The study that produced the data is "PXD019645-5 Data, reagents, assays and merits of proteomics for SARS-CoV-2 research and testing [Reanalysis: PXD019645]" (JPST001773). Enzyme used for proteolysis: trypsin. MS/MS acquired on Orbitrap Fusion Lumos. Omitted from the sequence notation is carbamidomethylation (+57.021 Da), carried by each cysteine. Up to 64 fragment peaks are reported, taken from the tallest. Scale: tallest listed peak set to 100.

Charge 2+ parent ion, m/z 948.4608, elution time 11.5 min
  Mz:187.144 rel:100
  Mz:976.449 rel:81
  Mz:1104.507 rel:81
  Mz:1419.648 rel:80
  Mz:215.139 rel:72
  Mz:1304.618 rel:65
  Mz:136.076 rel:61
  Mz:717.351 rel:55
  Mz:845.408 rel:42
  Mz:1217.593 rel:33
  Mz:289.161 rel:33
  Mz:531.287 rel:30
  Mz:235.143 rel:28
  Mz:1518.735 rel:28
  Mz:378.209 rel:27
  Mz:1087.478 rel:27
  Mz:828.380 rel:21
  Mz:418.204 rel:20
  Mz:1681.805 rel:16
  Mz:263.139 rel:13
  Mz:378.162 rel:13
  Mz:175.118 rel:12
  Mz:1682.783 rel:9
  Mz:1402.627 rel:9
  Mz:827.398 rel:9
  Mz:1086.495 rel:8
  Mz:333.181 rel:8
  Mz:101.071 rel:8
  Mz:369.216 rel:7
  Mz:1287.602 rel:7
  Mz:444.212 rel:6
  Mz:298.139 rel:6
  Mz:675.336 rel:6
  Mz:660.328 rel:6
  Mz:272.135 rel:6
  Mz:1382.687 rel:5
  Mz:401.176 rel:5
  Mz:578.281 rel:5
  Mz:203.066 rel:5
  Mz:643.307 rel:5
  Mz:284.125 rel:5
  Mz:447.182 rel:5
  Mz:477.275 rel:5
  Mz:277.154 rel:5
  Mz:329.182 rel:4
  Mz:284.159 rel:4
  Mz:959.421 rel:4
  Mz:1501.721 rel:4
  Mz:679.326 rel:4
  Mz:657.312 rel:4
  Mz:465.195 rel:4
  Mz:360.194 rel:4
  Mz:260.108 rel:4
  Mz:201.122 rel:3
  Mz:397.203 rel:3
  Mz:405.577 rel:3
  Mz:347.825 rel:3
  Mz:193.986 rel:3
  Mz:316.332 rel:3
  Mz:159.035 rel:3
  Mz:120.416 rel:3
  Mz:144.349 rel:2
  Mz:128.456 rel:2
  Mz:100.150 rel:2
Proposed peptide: TIYVDSLQMQGEIENR
Confidence: 99%
Chemical formula: C80H130N22O29S; Error: -1.3 ppm; Explained intensity: 85%; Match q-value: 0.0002; Precursor neutral mass: 1894.907 Da; Stretches of unproven order: T1-I2, Y3-V4
What each peak is:
- 175.12: y1
- 289.16: y2
- 418.20: y3
- 531.29: y4
- 660.33: y5
- 717.35: y6
- 845.41: y7
- 976.45: y8
- 1104.51: y9
- 1217.59: y10
- 1304.62: y11
- 1419.65: y12
- 215.14: b2
- 679.33: b6
- 272.14: y2-NH3
- 401.18: y3-NH3
- 643.31: y5-NH3
- 827.40: y7-H2O
- 828.38: y7-NH3
- 959.42: y8-NH3
- 1086.50: y9-H2O
- 1087.48: y9-NH3
- 1287.60: y11-NH3
- 1402.63: y12-NH3
- 360.19: b3-H2O
- 187.14: a2
- 201.12: int(SL)
- 203.07: int(DS)
- 235.14: int(YV-CO)
- 260.11: int(QM)
- 263.14: int(YV)
- 277.15: int(IY)
- 329.18: int(SLQ)
- 378.16: int(YVD)
- 465.20: int(YVDS)
- 101.07: immonium Q
- 136.08: immonium Y